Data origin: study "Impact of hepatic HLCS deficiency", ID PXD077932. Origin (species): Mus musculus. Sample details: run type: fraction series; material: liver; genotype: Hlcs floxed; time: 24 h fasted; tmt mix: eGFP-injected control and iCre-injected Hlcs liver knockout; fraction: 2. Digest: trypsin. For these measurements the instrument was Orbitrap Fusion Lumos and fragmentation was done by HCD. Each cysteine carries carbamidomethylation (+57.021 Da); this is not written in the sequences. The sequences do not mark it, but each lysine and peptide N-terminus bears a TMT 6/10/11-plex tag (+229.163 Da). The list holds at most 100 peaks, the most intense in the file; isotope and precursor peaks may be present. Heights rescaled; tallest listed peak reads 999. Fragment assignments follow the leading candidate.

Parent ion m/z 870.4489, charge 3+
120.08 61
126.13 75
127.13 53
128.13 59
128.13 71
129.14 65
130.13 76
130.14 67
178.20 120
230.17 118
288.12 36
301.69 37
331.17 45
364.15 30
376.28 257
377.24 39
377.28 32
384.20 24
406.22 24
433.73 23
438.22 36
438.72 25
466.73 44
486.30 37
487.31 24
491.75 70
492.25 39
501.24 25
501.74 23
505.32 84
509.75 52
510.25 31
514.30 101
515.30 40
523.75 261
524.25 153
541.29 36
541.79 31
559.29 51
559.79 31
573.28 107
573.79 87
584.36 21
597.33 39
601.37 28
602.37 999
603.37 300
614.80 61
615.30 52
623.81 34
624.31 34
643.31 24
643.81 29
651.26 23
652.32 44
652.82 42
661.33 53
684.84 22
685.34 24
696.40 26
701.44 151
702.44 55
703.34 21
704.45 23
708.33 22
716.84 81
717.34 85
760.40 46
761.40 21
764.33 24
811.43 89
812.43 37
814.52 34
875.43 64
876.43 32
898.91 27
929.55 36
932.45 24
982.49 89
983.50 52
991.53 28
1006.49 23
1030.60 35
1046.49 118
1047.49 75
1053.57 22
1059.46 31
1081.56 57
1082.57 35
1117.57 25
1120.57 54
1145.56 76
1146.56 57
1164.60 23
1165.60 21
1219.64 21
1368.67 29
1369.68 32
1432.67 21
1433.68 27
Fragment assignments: y1 +K at 376.28, y2 +E at 505.32, y3 +P at 602.37, y3++ at 301.69, y4 +V at 701.44, y5 +L at 814.52, y6 +D at 929.55, y7 +T at 1030.60, b1 +F at 377.24, b2 +H at 514.30, b3 +M[Oxidation] at 661.33, b3++ at 331.17, b4 +V at 760.40, b5 +D at 875.43, b5++ at 438.22, b6 +G at 932.45, b6++ at 466.73, b7 +N at 1046.49, b7++ at 523.75, b8 +V at 1145.56, b8++ at 573.28, b9++ +T at 623.81, b10++ +G at 652.32, b11 +E at 1432.67, b11++ at 716.84, y2-H2O at 487.31, y3-H2O at 584.36, b3-CH4SO at 597.33, b4-CH4SO at 696.40, b5-CH4SO at 811.43, b7-CH4SO at 982.49, b8-CH4SO at 1081.56, b9-H2O++ at 614.80, b10-NH3++ at 643.81, b11-CH4SO at 1368.67, b11-NH3++ at 708.33, a2 at 486.30, a8 at 1117.57, int(TGE) at 288.12, int(FTD) at 364.15, imm. F at 120.08, tag ion at 230.17, tag reporter at 126.13, tag reporter at 127.13, tag reporter at 128.13, tag reporter at 128.13, tag reporter at 129.14, tag reporter at 130.13, tag reporter at 130.14, y1 isotope at 377.28, b5++ isotope at 438.72, b2 isotope at 515.30, b7++ isotope at 524.25, b8++ isotope at 573.79, y3 isotope at 603.37, b9-H2O++ isotope at 615.30, b9++ isotope at 624.31, b10++ isotope at 652.82, y4 isotope at 702.44, b11++ isotope at 717.34, b4 isotope at 761.40, b5-CH4SO isotope at 812.43, b5 isotope at 876.43, b7-CH4SO isotope at 983.50, b7 isotope at 1047.49, b8-CH4SO isotope at 1082.57, b8 isotope at 1146.56, b11-CH4SO isotope at 1369.68, b11 isotope at 1433.68
Candidate: FHM[Oxidation]VDGNVTGEFTDLVPEK
Confidence: 99%
Chemical formula: C111[13C]8H183N25[15N]2O36S; Calculated mass: 2608.3249 Da; Precursor mass error: -0.0 ppm; Backbone bonds with an ion: 18 of 18; Measured neutral mass: 2608.325 Da